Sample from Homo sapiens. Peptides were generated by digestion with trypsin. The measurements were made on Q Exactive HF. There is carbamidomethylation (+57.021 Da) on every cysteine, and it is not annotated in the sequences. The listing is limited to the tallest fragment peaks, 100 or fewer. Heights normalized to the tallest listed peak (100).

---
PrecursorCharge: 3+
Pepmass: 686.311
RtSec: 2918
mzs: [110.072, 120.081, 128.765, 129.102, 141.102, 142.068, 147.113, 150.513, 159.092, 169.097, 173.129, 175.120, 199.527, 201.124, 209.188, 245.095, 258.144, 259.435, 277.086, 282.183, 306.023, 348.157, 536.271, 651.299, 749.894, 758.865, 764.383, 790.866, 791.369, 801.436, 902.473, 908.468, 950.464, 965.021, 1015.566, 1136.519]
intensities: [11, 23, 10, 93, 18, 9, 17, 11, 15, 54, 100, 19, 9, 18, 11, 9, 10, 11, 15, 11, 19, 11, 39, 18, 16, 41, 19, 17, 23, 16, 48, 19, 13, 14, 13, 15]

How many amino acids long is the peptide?
Number of residues: 17.

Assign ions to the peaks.
175.120 [y1], 536.271 [y4], 651.299 [y5], 764.383 [y6], 950.464 [y7], 1136.519 [y9], 790.866 [y13^2], 201.124 [b2], 348.157 [b3], 758.865 [y13-CH4SO^2], 173.129 [a2], 110.072 [imm H], 159.092 [imm W], 791.369 [y13^2 isotope]

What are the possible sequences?
SIM(ox)EPM(ox)SLDAWLDSHHR (confidence 0.99)

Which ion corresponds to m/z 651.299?
At m/z 651.299 the ion is y5, which denotes the last 5 residues (DSHHR), charge 1+.